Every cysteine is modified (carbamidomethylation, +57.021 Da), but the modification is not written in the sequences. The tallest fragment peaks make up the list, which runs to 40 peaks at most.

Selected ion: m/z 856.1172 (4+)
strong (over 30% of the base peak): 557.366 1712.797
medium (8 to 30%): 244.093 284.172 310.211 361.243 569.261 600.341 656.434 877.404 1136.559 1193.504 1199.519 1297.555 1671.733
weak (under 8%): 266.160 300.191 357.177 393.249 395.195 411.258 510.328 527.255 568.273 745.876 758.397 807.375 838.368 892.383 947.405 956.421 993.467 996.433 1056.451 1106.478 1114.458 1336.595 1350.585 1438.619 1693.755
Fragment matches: 569.261 b5-NH3+, 1671.733 y14+, 284.172 y2+, 1199.519 y10+, 568.273 b5-H2O+, 527.255 y4+, 1336.595 y11+, 266.160 y2-H2O+, 1056.451 y18-NH3++
Top candidate: QTLNEPSSSSM[+15.9949]DSNQQSFTHDNDNTLNEHK, 60%
Neutral mass: 3420.440 Da

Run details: organism=Schistosoma mansoni. Sample details: material: male posterior third (back end); time: adult, 45 days after mouse infection; sex: male. Protein digestion was performed with trypsin.